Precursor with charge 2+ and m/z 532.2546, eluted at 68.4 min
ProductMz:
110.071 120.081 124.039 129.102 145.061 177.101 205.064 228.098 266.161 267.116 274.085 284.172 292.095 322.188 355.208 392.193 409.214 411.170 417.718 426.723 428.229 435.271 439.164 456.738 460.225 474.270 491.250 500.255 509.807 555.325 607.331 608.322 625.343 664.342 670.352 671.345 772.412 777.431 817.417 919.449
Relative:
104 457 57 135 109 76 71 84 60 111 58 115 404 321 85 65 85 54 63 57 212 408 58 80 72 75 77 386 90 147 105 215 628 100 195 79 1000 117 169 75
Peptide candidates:
#1 SGM[Oxidation]FW[Trp->Kynurenin]LRF (0.90)
Molecular formula: C50H70N12O12S; Mass error: -1.0 ppm; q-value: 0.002; From protein: Cytochrome b-c1 complex subunit 1, mitochondrial (Uqcrc1, Q9CZ13); Protein positions: 473-480; Neutral mass: 1062.495 Da; Stretches of unproven order: S1-G2, R7-F8
Interpreted peaks:
* 322.19 = y2
* 435.27 = y3
* 625.34 = y4
* 772.41 = y5
* 919.45 = y6
* 460.23 = y6 2+
* 145.06 = b2
* 292.10 = b3
* 439.16 = b4
* 607.33 = y4-H2O
* 608.32 = y4-NH3
* 428.23 = y6-CH4SO 2+
* 228.10 = b3-CH4SO
* 274.09 = b3-H2O
* 411.17 = a4
* 500.26 = parent-CH4SO 2+
* 205.06 = GM[Oxidation] internal
* 120.08 = F immonium

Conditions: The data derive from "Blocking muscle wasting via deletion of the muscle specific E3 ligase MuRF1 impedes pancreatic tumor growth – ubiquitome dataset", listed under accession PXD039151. Sample origin: Mus musculus. Recorded for this sample: material: tibialis anterior muscle (pooled); extract: diGly (K-ε-GG) ubiquitin remnant peptide enrichment. The digestion used trypsin. The instrument was Orbitrap Fusion Lumos, and the fragmentation method was HCD.